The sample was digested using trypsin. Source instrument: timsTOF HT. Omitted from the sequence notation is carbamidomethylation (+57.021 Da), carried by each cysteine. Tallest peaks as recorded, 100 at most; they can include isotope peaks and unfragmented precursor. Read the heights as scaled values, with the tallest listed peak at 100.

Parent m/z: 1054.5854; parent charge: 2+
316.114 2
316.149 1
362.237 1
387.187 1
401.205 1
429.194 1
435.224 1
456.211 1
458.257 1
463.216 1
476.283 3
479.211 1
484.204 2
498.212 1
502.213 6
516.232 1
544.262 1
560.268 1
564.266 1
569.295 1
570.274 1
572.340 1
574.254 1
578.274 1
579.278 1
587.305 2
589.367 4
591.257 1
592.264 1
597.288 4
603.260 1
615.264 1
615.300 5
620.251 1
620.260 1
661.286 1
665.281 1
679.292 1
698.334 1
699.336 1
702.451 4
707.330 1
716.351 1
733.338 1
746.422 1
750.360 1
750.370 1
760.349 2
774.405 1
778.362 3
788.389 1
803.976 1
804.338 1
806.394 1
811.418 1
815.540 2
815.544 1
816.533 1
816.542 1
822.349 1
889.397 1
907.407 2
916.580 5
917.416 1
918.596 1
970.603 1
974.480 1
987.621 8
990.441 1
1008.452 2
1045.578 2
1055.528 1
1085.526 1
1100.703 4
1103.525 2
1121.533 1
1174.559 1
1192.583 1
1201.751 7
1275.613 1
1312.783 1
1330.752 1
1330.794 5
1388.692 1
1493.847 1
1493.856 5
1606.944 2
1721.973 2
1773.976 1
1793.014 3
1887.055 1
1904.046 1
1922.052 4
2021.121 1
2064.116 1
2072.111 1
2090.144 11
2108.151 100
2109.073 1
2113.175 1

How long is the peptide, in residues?
19 amino acid residues.

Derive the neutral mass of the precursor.
It comes to 2107.156 Da, via (m/z − 1.00728) × 2.

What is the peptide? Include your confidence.
SVEADLYETLATLLLNSKK
Confidence in the match: 0.99

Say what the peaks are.
internal EAD (316.114), b3 (316.149), y3 (362.237), b4 (387.187), internal ADLY (463.216), y4 (476.283), b5-H2O (484.204), b5 (502.213), y5-NH3 (572.340), a6 (587.305), y5 (589.367), b6-H2O (597.288), b6 (615.300), y6 (702.451), a7 (750.370), b7-H2O (760.349), b7 (778.362), y14^2+ (803.976), y7 (815.540), y7 isotope (816.542), b8-H2O (889.397), b8 (907.407), y8 (916.580), y9-NH3 (970.603), y9 (987.621), b9-H2O (990.441), b9 (1008.452), precursor-H2O^2+ (1045.578), y10 (1100.703), b10-H2O (1103.525), b10 (1121.533), b11-H2O (1174.559), b11 (1192.583), y11 (1201.751), b12-H2O (1275.613), y12-H2O (1312.783), y12 (1330.794), b13-H2O (1388.692), y13 (1493.856), y14 (1606.944), y15 (1721.973), y16 (1793.014), y17-H2O (1904.046), y17 (1922.052), y18 (2021.121), precursor (2108.151)

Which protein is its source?
Uncharacterized protein (D1632_11715, A0A3M7L8K2), residues 141 to 159 (other genes whose proteins hold it: 1).

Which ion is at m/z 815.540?
m/z 815.540 is due to y7, that is, the last 7 residues (LLLNSKK), charge 1+.

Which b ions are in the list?
b3, b4, b5, b6, b7, b8, b9, b10 and b11.

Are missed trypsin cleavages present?
Count: 1. Location: after K18.